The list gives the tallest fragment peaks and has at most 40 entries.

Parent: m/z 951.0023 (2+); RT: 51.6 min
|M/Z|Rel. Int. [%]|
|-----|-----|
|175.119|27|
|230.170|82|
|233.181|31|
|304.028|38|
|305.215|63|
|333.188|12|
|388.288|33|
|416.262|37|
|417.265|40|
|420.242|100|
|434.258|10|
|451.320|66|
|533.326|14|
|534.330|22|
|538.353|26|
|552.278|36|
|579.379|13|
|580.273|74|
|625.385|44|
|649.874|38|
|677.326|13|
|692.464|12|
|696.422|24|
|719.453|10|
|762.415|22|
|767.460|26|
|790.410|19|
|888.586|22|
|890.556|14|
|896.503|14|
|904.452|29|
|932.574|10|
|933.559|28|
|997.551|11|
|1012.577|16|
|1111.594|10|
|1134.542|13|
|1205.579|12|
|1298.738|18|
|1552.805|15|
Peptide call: (+304.21)-DC(+57.02)PLNTEAASSK(+304.21) - confident, 99%
Modifications: a TMTpro tag on the N-terminus, carbamidomethylation on C2 and a TMTpro tag on K12
Formula: C67[13C]14H135N17[15N]4O28S
Monoisotopic mass: 1899.9857 Da
Explained intensity: 53%
Backbone bonds with an ion: 11 of 11
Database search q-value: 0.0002
From protein: AP-1 complex subunit beta-1 (Ap1b1, P52303)
Protein positions: 868-879
Protein's organism: Rattus norvegicus
Measured neutral mass: 1899.990 Da
What each peak is: y1 = 451.320, y2 = 538.353, y3 = 625.385, y4 = 696.422, y5 = 767.460, y6 = 896.503, y7 = 997.551, y8 = 1111.594, b1 = 420.242, b2 = 580.273, b3 = 677.326, b4 = 790.410, b5 = 904.452, b7 = 1134.542, b8 = 1205.579, a2 = 552.278, a4 = 762.415, cleaved tag = 305.215

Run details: Sample species: Rattus norvegicus. Conditions of this sample: strain: Wistar (RjHan:WI), male; material: liver; fraction: 1. Enzymatic digestion was performed using trypsin. Acquired on Q Exactive HF with HCD.